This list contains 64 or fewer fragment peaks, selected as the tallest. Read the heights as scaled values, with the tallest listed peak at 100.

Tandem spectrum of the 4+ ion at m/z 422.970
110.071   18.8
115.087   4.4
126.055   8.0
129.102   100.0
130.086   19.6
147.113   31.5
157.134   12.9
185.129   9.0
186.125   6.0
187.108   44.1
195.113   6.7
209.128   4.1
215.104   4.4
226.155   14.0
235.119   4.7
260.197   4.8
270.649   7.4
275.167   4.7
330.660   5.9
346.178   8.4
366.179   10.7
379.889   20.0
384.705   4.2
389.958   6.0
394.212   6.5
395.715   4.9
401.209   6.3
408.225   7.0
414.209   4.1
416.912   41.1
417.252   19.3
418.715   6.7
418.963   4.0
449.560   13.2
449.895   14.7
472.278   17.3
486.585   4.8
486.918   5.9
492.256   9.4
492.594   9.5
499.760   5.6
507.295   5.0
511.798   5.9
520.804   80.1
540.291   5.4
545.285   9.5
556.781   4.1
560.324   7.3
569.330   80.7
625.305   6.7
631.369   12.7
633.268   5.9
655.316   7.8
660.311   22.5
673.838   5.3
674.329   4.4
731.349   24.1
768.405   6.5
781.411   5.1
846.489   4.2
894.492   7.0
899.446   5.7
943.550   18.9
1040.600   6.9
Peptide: DVKPHNVMIDHQQK, probability 99%
Modified residues: none | Elemental formula: C72H117N23O22S | Intensity explained: 42% | Protein match: Casein kinase II subunit alpha' (Csnk2a2, O54833) | Position in protein: 157-170 | Taxon: Mus musculus | Residues whose order the peaks leave open: H11-Q13
Interpreted peaks: y1+ at 147.113, y4+ at 540.291, y4++ at 270.649, y5+ at 655.316, y6+ at 768.405, y6++ at 384.705, y7+ at 899.446, y8++ at 499.760, y9++ at 556.781, y10++ at 625.305, y11++ at 673.838, y11+++ at 449.560, y12+++ at 492.256, y13++++ at 394.212, b2+ at 215.104, b6++ at 346.178, b7++ at 395.715, y1-H2O+ at 129.102, y1-NH3+ at 130.086, b6-NH3+ at 674.329, a2+ at 187.108, precursor-NH3++++ at 418.715, int. IDH at 366.179, imm. H at 110.071, precursor-NH3++++ 13C at 418.963, y11+++ 13C at 449.895, y12+++ 13C at 492.594
Further peaks fit a co-eluting peptide: KPPPSKEELLK (3+, m/z 422.59): b2+ at 226.155, y2+ at 260.197, b5+ at 507.295, y5+ at 631.369, y8+ at 943.550, y9+ at 1040.600

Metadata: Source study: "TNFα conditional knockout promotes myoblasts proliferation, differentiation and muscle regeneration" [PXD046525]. The biological material was derived from Mus musculus. Recorded for this sample: material: primary myoblasts; genotype: floxed control (Tnf flox); time: 2 days differentiation; extract: nuclear protein fraction. Proteolysis was carried out with trypsin. Measured on Orbitrap Exploris 480 (HCD).